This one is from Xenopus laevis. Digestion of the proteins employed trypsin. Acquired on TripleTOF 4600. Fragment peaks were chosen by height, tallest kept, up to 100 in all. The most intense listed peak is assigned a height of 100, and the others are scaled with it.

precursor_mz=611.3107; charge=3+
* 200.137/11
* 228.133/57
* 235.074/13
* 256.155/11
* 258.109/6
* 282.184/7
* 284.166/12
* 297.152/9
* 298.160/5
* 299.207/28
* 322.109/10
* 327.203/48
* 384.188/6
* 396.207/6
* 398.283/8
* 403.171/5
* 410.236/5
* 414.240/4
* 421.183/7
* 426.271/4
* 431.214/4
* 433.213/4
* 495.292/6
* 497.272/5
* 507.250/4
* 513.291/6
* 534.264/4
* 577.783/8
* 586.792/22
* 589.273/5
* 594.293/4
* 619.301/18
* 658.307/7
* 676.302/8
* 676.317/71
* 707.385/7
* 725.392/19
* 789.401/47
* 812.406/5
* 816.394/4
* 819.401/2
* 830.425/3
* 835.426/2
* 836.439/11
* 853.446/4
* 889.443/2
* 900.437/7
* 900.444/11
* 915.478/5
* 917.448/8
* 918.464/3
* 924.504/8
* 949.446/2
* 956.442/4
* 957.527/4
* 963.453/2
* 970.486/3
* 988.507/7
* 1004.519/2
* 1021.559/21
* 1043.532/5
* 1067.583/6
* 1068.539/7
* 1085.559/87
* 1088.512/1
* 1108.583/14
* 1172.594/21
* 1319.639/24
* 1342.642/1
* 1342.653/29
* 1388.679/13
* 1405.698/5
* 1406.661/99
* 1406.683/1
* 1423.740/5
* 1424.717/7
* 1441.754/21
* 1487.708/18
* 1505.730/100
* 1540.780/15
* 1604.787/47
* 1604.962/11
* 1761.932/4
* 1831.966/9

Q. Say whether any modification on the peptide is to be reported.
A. Yes; oxidation on M7 and oxidation on M16.

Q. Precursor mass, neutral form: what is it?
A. By the relation M = (m/z − 1.00728) × 3, M is 1830.910 Da.

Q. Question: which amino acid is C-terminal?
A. Residue: lysine (K).

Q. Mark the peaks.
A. y(2) at 284.166, y(3) at 431.214, y(5) at 619.301, y(6) at 676.302, y(7) at 789.401, y(8) at 917.448, y(9) at 988.507, y(10) at 1085.559, y(11) at 1172.594, y(11)++ at 586.792, y(12) at 1319.639, y(13) at 1406.661, y(14) at 1505.730, y(15) at 1604.787, b(3) at 228.133, b(4) at 327.203, b(5) at 426.271, b(10) at 915.478, b(11) at 1043.532, y(6)-H2O at 658.307, y(8)-NH3 at 900.437, y(9)-CH4SO at 924.504, y(9)-H2O at 970.486, y(10)-CH4SO at 1021.559, y(10)-NH3 at 1068.539, y(10)-H2O++ at 534.264, y(11)-CH4SO at 1108.583, y(11)-H2O++ at 577.783, y(13)-CH4SO at 1342.653, y(14)-H2O at 1487.708, b(6)-H2O at 495.292, a(3) at 200.137, a(5) at 398.283, internal SM[Oxidation]S at 322.109, internal M[Oxidation]SPA at 403.171, internal VSM[Oxidation]S at 421.183, internal VVSM[Oxidation] at 433.213

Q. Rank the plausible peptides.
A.
1. AGVVVSM[Oxidation]SPAQLGSTM[Oxidation]HK | 99%